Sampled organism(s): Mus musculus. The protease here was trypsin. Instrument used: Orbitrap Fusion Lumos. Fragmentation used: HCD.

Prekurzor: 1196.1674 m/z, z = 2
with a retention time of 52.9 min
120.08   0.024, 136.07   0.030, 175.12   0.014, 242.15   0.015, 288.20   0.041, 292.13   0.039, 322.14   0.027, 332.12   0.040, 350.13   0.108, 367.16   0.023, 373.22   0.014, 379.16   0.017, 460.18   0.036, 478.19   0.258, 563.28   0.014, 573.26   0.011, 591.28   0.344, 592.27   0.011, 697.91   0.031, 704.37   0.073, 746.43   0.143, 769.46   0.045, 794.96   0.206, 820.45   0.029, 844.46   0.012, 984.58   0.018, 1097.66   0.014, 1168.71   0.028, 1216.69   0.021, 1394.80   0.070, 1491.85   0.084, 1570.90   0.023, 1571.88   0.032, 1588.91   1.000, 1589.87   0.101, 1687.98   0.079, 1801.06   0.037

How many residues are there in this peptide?
The peptide is 22 residues long.

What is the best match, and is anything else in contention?
(ac)-GSYQLLVPPPEALSKPLSVPTR
Assignment confidence: almost certain

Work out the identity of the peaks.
[(175.12, "y_1 +R"), (373.22, "y_3 +PT"), (769.46, "y_7"), (984.58, "y_9 +SK"), (1097.66, "y_10 +L"), (1168.71, "y_11 +A"), (1394.80, "y_13 +PE"), (697.91, "y_13(2+)"), (1491.85, "y_14 +P"), (746.43, "y_14(2+)"), (1588.91, "y_15 +P"), (794.96, "y_15(2+)"), (1687.98, "y_16 +V"), (1801.06, "y_17 +L"), (350.13, "b_3 +(ac)-GSY"), (478.19, "b_4 +Q"), (591.28, "b_5 +L"), (704.37, "b_6 +L"), (1570.90, "y_15-H2O"), (1571.88, "y_15-NH3"), (332.12, "b_3-H2O"), (460.18, "b_4-H2O"), (573.26, "b_5-H2O"), (322.14, "a_3"), (563.28, "a_5"), (242.15, "internal QL"), (292.13, "internal YQ"), (379.16, "internal SYQ"), (136.07, "Imm-Y")]